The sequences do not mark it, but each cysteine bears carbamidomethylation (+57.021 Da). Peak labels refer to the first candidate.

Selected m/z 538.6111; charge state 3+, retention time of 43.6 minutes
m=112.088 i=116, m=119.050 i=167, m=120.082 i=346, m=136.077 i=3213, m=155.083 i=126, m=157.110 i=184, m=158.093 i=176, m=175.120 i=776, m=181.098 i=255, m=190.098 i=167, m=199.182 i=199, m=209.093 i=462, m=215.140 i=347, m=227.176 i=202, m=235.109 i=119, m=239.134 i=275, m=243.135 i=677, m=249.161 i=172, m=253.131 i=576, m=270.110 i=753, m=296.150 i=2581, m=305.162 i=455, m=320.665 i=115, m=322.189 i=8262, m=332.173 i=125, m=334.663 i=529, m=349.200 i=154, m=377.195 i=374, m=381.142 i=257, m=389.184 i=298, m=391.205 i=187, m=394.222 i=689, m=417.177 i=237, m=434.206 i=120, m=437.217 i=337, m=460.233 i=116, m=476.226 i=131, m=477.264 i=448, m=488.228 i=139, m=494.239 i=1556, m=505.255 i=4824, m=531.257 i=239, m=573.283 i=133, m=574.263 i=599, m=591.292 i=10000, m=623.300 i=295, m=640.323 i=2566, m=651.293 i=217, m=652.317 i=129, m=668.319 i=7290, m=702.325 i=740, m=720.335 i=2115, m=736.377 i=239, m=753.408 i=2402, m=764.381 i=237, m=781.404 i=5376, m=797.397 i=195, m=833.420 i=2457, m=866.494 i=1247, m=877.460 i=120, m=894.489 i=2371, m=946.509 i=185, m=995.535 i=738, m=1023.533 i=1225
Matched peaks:
591.292 → y_5
322.189 → y_2
668.319 → b_5
781.404 → b_6
505.255 → b_4
136.077 → Imm-Y
296.150 → y_5++
640.323 → a_5
833.420 → y_7
753.408 → a_6
894.489 → b_7
720.335 → y_6
494.239 → y_4
866.494 → a_7
1023.533 → b_8
175.120 → y_1
270.110 → internal-PGD
702.325 → y_6-H2O
995.535 → a_8
243.135 → internal-LE
574.263 → y_5-NH3
253.131 → b_4++
334.663 → b_5++
305.162 → y_2-NH3
377.195 → b_3
215.140 → internal-LE-CO
120.082 → Imm-F
437.217 → y_3
764.381 → b_6-NH3
417.177 → internal-PGDF
651.293 → b_5-NH3
227.176 → internal-LL
199.182 → internal-LL-CO
391.205 → b_6++
946.509 → y_8
157.110 → y_1-H2O
158.093 → y_1-NH3
349.200 → a_3
488.228 → b_4-NH3
573.283 → y_5-H2O
476.226 → y_4-H2O
155.083 → internal-PG
877.460 → b_7-NH3
112.088 → Imm-R-NH3
Peptide call: RGYQYLLEPGDFR, probability 99%
Modified residues: none
Precursor mass error: +7.2 ppm
Matched intensity: 93%

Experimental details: Sample organism: Homo sapiens. The spectra were recorded with HCD fragmentation.